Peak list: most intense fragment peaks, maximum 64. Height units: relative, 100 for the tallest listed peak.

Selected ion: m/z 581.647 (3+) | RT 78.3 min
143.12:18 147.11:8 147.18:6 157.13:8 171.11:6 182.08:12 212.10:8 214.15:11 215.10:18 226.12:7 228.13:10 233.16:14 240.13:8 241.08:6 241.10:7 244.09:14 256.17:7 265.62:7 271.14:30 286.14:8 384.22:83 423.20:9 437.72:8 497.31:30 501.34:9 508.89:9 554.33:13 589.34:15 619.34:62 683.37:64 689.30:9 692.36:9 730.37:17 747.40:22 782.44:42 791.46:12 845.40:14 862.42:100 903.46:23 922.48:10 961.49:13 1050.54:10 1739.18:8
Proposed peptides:
1. [Carbamidomethyl]-VNIIGEVVDQGSTNLK (favoured, 75%)
Explained peaks:
143.12 18 internal-IG-CO
147.11 8 y1+
147.18 6 none
157.13 8 none
171.11 6 internal-IG
182.08 12 none
212.10 8 none
214.15 11 none
215.10 18 internal-VD
226.12 7 none
228.13 10 internal-NI
233.16 14 none
240.13 8 none
241.08 6 none
241.10 7 none
244.09 14 internal-DQ
256.17 7 none
265.62 7 none
271.14 30 b2+
286.14 8 internal-GEV
384.22 83 b3+
423.20 9 y8-NH3++
437.72 8 none
497.31 30 b4+
501.34 9 none
508.89 9 none
554.33 13 b5+
589.34 15 none
619.34 62 y6+
683.37 64 b6+
689.30 9 none
692.36 9 none
730.37 17 y7-NH3+
747.40 22 y7+
782.44 42 b7+
791.46 12 none
845.40 14 y8-NH3+
862.42 100 y8+
903.46 23 none
922.48 10 none
961.49 13 y9+
1050.54 10 none
1739.18 8 none

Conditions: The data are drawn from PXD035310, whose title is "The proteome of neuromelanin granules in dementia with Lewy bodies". The analysed material came from Homo sapiens. Digestion: trypsin. Acquisition details: instrument Orbitrap Fusion Lumos, fragmentation HCD.